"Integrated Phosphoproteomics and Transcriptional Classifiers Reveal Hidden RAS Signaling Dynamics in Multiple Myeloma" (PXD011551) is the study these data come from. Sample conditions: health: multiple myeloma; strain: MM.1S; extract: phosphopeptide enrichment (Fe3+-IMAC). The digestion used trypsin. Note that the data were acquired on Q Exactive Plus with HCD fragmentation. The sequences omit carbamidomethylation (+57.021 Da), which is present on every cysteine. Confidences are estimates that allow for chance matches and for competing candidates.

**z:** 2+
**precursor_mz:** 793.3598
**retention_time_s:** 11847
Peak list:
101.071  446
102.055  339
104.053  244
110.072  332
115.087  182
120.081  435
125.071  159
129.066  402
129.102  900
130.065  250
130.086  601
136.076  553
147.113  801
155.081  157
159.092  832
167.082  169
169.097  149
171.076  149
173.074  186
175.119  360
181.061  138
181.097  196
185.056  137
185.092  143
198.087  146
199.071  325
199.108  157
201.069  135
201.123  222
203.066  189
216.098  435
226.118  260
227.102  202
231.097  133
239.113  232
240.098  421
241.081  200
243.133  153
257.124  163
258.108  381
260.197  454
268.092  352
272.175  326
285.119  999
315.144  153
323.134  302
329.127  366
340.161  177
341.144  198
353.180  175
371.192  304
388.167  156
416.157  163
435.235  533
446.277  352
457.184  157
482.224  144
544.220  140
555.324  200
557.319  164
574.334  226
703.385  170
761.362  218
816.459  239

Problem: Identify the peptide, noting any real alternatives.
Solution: TNS[Phospho]MQQLEQWIK (confidence 0.99)

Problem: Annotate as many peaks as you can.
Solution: 101.071 -> immonium Q | 102.055 -> immonium E | 104.053 -> immonium M | 129.102 -> y1-H2O | 130.086 -> y1-NH3 | 147.113 -> y1 | 159.092 -> immonium W | 198.087 -> b2-H2O | 199.071 -> b2-NH3 | 216.098 -> b2 | 260.197 -> y2 | 285.119 -> b3-H3PO4 | 353.180 -> internal QLE-H2O | 371.192 -> internal QLE | 388.167 -> internal MQQ | 416.157 -> b4-H3PO4 | 446.277 -> y3 | 544.220 -> b5-H3PO4 | 574.334 -> y4 | 816.459 -> y6

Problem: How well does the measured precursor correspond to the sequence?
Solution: Calc. m/z 793.3576, error +2.7 ppm.

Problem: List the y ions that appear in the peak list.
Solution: y1, y2, y3, y4 and y6.